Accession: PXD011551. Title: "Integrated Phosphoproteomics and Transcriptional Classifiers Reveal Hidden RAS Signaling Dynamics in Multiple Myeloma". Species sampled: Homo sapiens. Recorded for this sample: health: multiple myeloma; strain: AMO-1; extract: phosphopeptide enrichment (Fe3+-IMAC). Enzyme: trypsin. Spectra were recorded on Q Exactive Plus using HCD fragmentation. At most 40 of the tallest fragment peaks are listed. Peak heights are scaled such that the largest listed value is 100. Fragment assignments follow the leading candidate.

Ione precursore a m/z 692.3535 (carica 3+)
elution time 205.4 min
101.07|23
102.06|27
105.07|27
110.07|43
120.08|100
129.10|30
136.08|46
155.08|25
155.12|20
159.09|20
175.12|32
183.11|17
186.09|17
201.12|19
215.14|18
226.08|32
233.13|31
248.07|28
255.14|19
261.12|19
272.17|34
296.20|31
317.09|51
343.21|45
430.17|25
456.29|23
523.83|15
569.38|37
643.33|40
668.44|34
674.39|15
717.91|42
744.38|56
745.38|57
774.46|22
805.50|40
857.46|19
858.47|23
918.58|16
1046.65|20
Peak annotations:
317.09,b3-H3PO4
343.21,y3
110.07,immonium H
717.91,y14(2+)
805.50,y7
569.38,y5
668.44,y6
175.12,y1
248.07,b2
102.06,immonium E
430.17,b4-H3PO4
456.29,y4
774.46,y15(2+)
1046.65,y10
918.58,y8
523.83,y10(2+)
674.39,y13(2+)
Leading candidate: SC[+57.0215]S[+79.9663]LLSTEAGALHVLLPAR [90%]; S[+79.9663]C[+57.0215]SLLSTEAGALHVLLPAR [5%]
Same sequence; the site is what is uncertain.
Mods: carbamidomethylation on C2 and phosphorylation on S3
Backbone bonds with an ion: 12 of 18
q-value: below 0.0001
Taxon: Homo sapiens
Measured neutral mass: 2074.039 Da
Order not fixed by the main ion series: S1-C2, S3-L4, T7-A9, G10-A11, P17-A18